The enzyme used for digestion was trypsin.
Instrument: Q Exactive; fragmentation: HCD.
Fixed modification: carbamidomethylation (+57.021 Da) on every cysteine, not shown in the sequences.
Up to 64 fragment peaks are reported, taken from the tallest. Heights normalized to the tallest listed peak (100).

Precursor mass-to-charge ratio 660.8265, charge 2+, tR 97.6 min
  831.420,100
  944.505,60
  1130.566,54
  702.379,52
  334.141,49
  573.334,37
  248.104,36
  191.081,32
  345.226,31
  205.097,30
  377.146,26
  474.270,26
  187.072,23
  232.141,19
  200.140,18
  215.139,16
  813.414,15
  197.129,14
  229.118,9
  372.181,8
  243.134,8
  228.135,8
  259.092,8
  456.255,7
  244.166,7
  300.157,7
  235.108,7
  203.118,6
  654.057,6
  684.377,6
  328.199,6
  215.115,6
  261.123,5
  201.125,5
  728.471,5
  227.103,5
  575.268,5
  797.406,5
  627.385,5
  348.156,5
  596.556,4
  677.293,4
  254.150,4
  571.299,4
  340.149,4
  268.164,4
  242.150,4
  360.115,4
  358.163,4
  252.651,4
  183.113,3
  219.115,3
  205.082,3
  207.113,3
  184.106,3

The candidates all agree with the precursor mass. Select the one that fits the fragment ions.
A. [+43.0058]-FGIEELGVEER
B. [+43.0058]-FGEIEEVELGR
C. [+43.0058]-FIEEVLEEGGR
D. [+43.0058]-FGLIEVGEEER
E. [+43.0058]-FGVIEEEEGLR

Pick B, [+43.0058]-FGEIEEVELGR. In terms of matched b and y ions, the counts are 5 for A, 11 for B, 3 for C, 5 for D and 5 for E.

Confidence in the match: 0.90
Identified fragments: [(187.072, "GE internal"), (191.081, "b1"), (201.125, "EV-28 internal"), (215.115, "y2-17"), (215.139, "EI-28 internal"), (229.118, "EV internal"), (232.141, "y2"), (243.134, "EI internal"), (248.104, "b2"), (259.092, "EE internal"), (300.157, "GEI internal"), (328.199, "y3-17"), (340.149, "EEV-18 internal"), (345.226, "y3"), (358.163, "EEV internal"), (377.146, "b3"), (456.255, "y4-18"), (474.270, "y4"), (573.334, "y5"), (684.377, "y6-18"), (702.379, "y6"), (813.414, "y7-18"), (831.420, "y7"), (944.505, "y8"), (1130.566, "y10")]